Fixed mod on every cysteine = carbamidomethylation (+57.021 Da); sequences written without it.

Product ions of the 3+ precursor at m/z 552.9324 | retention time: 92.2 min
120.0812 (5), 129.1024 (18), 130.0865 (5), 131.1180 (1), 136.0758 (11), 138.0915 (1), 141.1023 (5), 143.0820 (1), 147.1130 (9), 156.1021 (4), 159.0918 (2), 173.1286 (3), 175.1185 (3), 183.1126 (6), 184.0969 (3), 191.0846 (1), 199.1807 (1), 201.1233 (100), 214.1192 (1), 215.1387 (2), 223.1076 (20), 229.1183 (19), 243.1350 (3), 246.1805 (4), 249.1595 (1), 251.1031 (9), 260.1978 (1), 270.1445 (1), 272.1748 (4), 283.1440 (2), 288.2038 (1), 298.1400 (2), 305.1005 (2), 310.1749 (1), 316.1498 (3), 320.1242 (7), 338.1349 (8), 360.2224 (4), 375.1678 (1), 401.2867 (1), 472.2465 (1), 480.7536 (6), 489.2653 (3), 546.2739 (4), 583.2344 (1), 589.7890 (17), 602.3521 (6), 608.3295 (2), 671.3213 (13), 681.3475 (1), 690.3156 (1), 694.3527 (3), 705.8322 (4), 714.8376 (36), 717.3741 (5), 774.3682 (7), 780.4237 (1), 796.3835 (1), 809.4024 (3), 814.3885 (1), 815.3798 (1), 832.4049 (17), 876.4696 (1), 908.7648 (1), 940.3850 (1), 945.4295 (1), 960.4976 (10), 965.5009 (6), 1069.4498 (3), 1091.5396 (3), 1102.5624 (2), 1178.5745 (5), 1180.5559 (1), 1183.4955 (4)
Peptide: DLSYSMKDDLENVK, near certain
Modified residues: none | Elemental formula: C70H113N17O27S | Precursor mass error: +2.5 ppm | Share of listed intensity explained: 80% | Bond coverage: 12 of 13 | Protein: Integrin beta-1 (ITGB1, P05556) | Location: 150-163 | Neutral mass: 1655.775 Da | Residues the ladder does not order: D1-L2
Fragment annotation: 129.1024 [y1-H2O]; 130.0865 [y1-NH3]; 136.0758 [Y immonium]; 147.1130 [y1]; 201.1233 [a2]; 214.1192 [NV internal]; 215.1387 [LE-CO internal]; 223.1076 [SY-CO internal]; 229.1183 [b2]; 243.1350 [LE internal]; 246.1805 [y2]; 251.1031 [SY internal]; 298.1400 [b3-H2O]; 316.1498 [b3]; 320.1242 [SYS-H2O internal]; 338.1349 [SYS internal]; 360.2224 [y3]; 375.1678 [MKD internal]; 480.7536 [y8++]; 489.2653 [y4]; 546.2739 [y9++]; 589.7890 [y10++]; 602.3521 [y5]; 671.3213 [y11++]; 705.8322 [y12-H2O++]; 714.8376 [y12++]; 717.3741 [y6]; 814.3885 [y7-H2O]; 815.3798 [y7-NH3]; 832.4049 [y7]; 960.4976 [y8]; 1091.5396 [y9]; 1178.5745 [y10]

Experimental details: Organism of origin: Homo sapiens. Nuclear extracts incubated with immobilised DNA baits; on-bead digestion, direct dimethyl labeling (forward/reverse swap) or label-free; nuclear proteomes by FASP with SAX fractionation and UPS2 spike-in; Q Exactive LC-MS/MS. The sample: material: peripheral blood mononuclear cell nuclear extract; treatment: none (nuclear proteome); extract: nuclear extract, FASP digest; method: label-free, SAX fractionation; fraction: SAX pH 4. These are HCD spectra.